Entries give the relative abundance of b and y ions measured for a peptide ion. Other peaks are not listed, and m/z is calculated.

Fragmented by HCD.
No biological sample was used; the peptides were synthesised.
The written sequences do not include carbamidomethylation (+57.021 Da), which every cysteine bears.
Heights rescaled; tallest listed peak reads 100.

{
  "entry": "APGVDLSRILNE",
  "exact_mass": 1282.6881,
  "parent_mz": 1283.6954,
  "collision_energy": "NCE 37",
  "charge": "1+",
  "msms": [
  {"mz": 169.097, "intensity": 11, "annotation": "b2+"},
  {"mz": 226.119, "intensity": 17, "annotation": "b3+"},
  {"mz": 440.214, "intensity": 22, "annotation": "b5+"},
  {"mz": 553.298, "intensity": 17, "annotation": "b6+"},
  {"mz": 796.431, "intensity": 29, "annotation": "b8+"},
  {"mz": 844.489, "intensity": 100, "annotation": "y7+"},
  {"mz": 959.516, "intensity": 13, "annotation": "y8+"},
  {"mz": 1115.605, "intensity": 21, "annotation": "y10+"},
  {"mz": 1136.642, "intensity": 15, "annotation": "b11+"}
]
}

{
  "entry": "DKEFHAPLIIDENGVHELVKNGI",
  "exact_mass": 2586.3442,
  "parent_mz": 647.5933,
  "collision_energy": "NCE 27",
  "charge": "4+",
  "msms": [
  {"mz": 132.102, "intensity": 31, "annotation": "y1+"},
  {"mz": 244.129, "intensity": 8, "annotation": "b2+"},
  {"mz": 329.153, "intensity": 40, "annotation": "b5++"},
  {"mz": 364.672, "intensity": 41, "annotation": "b6++"},
  {"mz": 373.172, "intensity": 5, "annotation": "b3+"},
  {"mz": 413.198, "intensity": 10, "annotation": "b7++"},
  {"mz": 431.261, "intensity": 11, "annotation": "y4+"},
  {"mz": 455.261, "intensity": 17, "annotation": "y8++"},
  {"mz": 469.740, "intensity": 51, "annotation": "b8++"},
  {"mz": 470.242, "intensity": 30, "annotation": "b12+++"},
  {"mz": 512.939, "intensity": 9, "annotation": "y14+++"},
  {"mz": 526.282, "intensity": 61, "annotation": "b9++"},
  {"mz": 530.330, "intensity": 8, "annotation": "y5+"},
  {"mz": 582.824, "intensity": 28, "annotation": "b10++"},
  {"mz": 590.328, "intensity": 8, "annotation": "y11++"},
  {"mz": 605.972, "intensity": 6, "annotation": "b16+++"},
  {"mz": 620.679, "intensity": 93, "annotation": "y17+++"},
  {"mz": 640.338, "intensity": 16, "annotation": "b11++"},
  {"mz": 644.358, "intensity": 14, "annotation": "y18+++"},
  {"mz": 654.849, "intensity": 26, "annotation": "y12++"},
  {"mz": 657.299, "intensity": 13, "annotation": "b5+"},
  {"mz": 704.859, "intensity": 8, "annotation": "b12++"},
  {"mz": 712.362, "intensity": 82, "annotation": "y13++"},
  {"mz": 728.336, "intensity": 69, "annotation": "b6+"},
  {"mz": 768.904, "intensity": 100, "annotation": "y14++"},
  {"mz": 772.456, "intensity": 22, "annotation": "y7+"},
  {"mz": 782.081, "intensity": 17, "annotation": "y21+++"},
  {"mz": 790.391, "intensity": 7, "annotation": "b14++"},
  {"mz": 825.446, "intensity": 56, "annotation": "y15++"},
  {"mz": 881.989, "intensity": 9, "annotation": "y16++"},
  {"mz": 909.515, "intensity": 7, "annotation": "y8+"},
  {"mz": 930.515, "intensity": 39, "annotation": "y17++"},
  {"mz": 938.473, "intensity": 18, "annotation": "b8+"},
  {"mz": 1051.557, "intensity": 25, "annotation": "b9+"}
]
}

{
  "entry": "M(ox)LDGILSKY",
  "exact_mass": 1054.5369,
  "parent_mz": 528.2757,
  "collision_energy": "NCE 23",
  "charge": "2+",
  "msms": [
  {"mz": 182.081, "intensity": 63, "annotation": "y1+"},
  {"mz": 261.127, "intensity": 100, "annotation": "b2+"},
  {"mz": 310.176, "intensity": 48, "annotation": "y2+"},
  {"mz": 312.192, "intensity": 1, "annotation": "y5++"},
  {"mz": 340.703, "intensity": 1, "annotation": "y6++"},
  {"mz": 376.154, "intensity": 39, "annotation": "b3+"},
  {"mz": 397.208, "intensity": 89, "annotation": "y3+"},
  {"mz": 398.216, "intensity": 12, "annotation": "y7++"},
  {"mz": 433.175, "intensity": 21, "annotation": "b4+"},
  {"mz": 437.739, "intensity": 40, "annotation": "b8++"},
  {"mz": 454.758, "intensity": 1, "annotation": "y8++"},
  {"mz": 510.292, "intensity": 89, "annotation": "y4+"},
  {"mz": 546.259, "intensity": 46, "annotation": "b5+"},
  {"mz": 623.376, "intensity": 7, "annotation": "y5+"},
  {"mz": 659.343, "intensity": 29, "annotation": "b6+"},
  {"mz": 680.398, "intensity": 36, "annotation": "y6+"},
  {"mz": 746.375, "intensity": 19, "annotation": "b7+"},
  {"mz": 795.425, "intensity": 90, "annotation": "y7+"},
  {"mz": 874.470, "intensity": 16, "annotation": "b8+"},
  {"mz": 908.509, "intensity": 12, "annotation": "y8+"}
]
}

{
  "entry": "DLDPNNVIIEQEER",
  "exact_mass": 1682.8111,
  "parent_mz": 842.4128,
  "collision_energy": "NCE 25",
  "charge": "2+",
  "msms": [
  {"mz": 175.119, "intensity": 2, "annotation": "y1+"},
  {"mz": 229.118, "intensity": 8, "annotation": "b2+"},
  {"mz": 304.162, "intensity": 3, "annotation": "y2+"},
  {"mz": 344.145, "intensity": 8, "annotation": "b3+"},
  {"mz": 433.204, "intensity": 4, "annotation": "y3+"},
  {"mz": 441.198, "intensity": 1, "annotation": "b4+"},
  {"mz": 555.241, "intensity": 1, "annotation": "b5+"},
  {"mz": 561.263, "intensity": 7, "annotation": "y4+"},
  {"mz": 622.318, "intensity": 1, "annotation": "y10++"},
  {"mz": 669.284, "intensity": 4, "annotation": "b6+"},
  {"mz": 670.844, "intensity": 100, "annotation": "y11++"},
  {"mz": 690.305, "intensity": 21, "annotation": "y5+"},
  {"mz": 728.357, "intensity": 18, "annotation": "y12++"},
  {"mz": 768.352, "intensity": 21, "annotation": "b7+"},
  {"mz": 803.389, "intensity": 31, "annotation": "y6+"},
  {"mz": 881.436, "intensity": 8, "annotation": "b8+"},
  {"mz": 916.473, "intensity": 55, "annotation": "y7+"},
  {"mz": 994.520, "intensity": 4, "annotation": "b9+"},
  {"mz": 1015.542, "intensity": 10, "annotation": "y8+"},
  {"mz": 1123.563, "intensity": 2, "annotation": "b10+"},
  {"mz": 1129.585, "intensity": 6, "annotation": "y9+"},
  {"mz": 1243.628, "intensity": 3, "annotation": "y10+"},
  {"mz": 1251.622, "intensity": 1, "annotation": "b11+"},
  {"mz": 1340.680, "intensity": 13, "annotation": "y11+"},
  {"mz": 1380.664, "intensity": 1, "annotation": "b12+"},
  {"mz": 1455.707, "intensity": 3, "annotation": "y12+"},
  {"mz": 1509.707, "intensity": 1, "annotation": "b13+"}
]
}

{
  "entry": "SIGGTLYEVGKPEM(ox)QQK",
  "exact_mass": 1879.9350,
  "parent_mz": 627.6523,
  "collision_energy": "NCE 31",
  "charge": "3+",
  "msms": [
  {"mz": 147.113, "intensity": 17, "annotation": "y1+"},
  {"mz": 201.123, "intensity": 45, "annotation": "b2+"},
  {"mz": 258.145, "intensity": 7, "annotation": "b3+"},
  {"mz": 416.214, "intensity": 7, "annotation": "b5+"},
  {"mz": 481.242, "intensity": 5, "annotation": "y8++"},
  {"mz": 530.776, "intensity": 8, "annotation": "y9++"},
  {"mz": 595.298, "intensity": 14, "annotation": "y10++"},
  {"mz": 676.829, "intensity": 28, "annotation": "y11++"},
  {"mz": 733.371, "intensity": 18, "annotation": "y12++"},
  {"mz": 776.361, "intensity": 38, "annotation": "y6+"},
  {"mz": 783.895, "intensity": 14, "annotation": "y13++"},
  {"mz": 812.406, "intensity": 17, "annotation": "y14++"},
  {"mz": 840.917, "intensity": 100, "annotation": "y15++"},
  {"mz": 904.456, "intensity": 7, "annotation": "y7+"},
  {"mz": 961.477, "intensity": 34, "annotation": "y8+"},
  {"mz": 1060.546, "intensity": 10, "annotation": "y9+"},
  {"mz": 1189.588, "intensity": 12, "annotation": "y10+"},
  {"mz": 1352.651, "intensity": 9, "annotation": "y11+"}
]
}

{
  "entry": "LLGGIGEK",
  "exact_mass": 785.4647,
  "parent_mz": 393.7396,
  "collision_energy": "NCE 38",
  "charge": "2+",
  "msms": [
  {"mz": 147.113, "intensity": 81, "annotation": "y1+"},
  {"mz": 227.175, "intensity": 7, "annotation": "b2+"},
  {"mz": 276.155, "intensity": 13, "annotation": "y2+"},
  {"mz": 333.177, "intensity": 77, "annotation": "y3+"},
  {"mz": 446.261, "intensity": 12, "annotation": "y4+"},
  {"mz": 503.282, "intensity": 18, "annotation": "y5+"},
  {"mz": 560.304, "intensity": 100, "annotation": "y6+"},
  {"mz": 673.388, "intensity": 29, "annotation": "y7+"}
]
}